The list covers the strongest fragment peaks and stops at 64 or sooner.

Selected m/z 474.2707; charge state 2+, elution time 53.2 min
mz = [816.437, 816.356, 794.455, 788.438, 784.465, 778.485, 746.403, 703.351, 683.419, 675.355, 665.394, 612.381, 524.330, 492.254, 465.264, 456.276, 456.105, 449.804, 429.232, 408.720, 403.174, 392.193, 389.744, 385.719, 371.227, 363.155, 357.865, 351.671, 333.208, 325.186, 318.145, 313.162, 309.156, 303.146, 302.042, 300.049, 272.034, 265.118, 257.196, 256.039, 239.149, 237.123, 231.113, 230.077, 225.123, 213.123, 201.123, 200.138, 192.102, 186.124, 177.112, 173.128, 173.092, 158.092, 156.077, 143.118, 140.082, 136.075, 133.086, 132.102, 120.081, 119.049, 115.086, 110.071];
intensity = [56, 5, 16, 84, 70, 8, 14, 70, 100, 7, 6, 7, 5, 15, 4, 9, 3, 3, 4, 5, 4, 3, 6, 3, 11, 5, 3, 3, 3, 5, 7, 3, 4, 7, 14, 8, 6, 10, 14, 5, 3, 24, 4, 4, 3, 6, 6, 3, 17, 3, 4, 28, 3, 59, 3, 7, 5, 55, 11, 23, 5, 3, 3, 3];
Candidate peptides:
- YTARPGGIL - 0.99
Precursor mass error: +3.4 ppm
Explained intensity: 62%
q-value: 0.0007
Species: Homo sapiens
Measured neutral mass: 946.527 Da
Order not fixed by the main ion series: P5-G7
Fragment annotation: 132.102 y1 | 456.276 y5 | 612.381 y6 | 683.419 y7 | 784.465 y8 | 265.118 b2 | 492.254 b4 | 703.351 b7 | 816.437 b8 | 408.720 b8(2+) | 318.145 b3-H2O | 237.123 a2 | 675.355 a7 | 788.438 a8 | 465.264 p-H2O(2+) | 173.092 int. TA | 325.186 int. PGGI | 136.075 immonium Y

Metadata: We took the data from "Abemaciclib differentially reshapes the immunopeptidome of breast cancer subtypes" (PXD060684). The analysed material came from Homo sapiens. MHC-I associated peptides dried, solubilized in 5% ACN/4% formic acid, separated on 25 cm Aurora C18 column with 106-min gradient on Vanquish Neo UHPLC; Orbitrap Ascend, DDA with HCD 27%. The sample: strain: CAMA-1; material: cell line; health: breast adenocarcinoma (HR+); treatment: abemaciclib. Enzyme field: none; sample not digested. Acquisition was done on LTQ FT.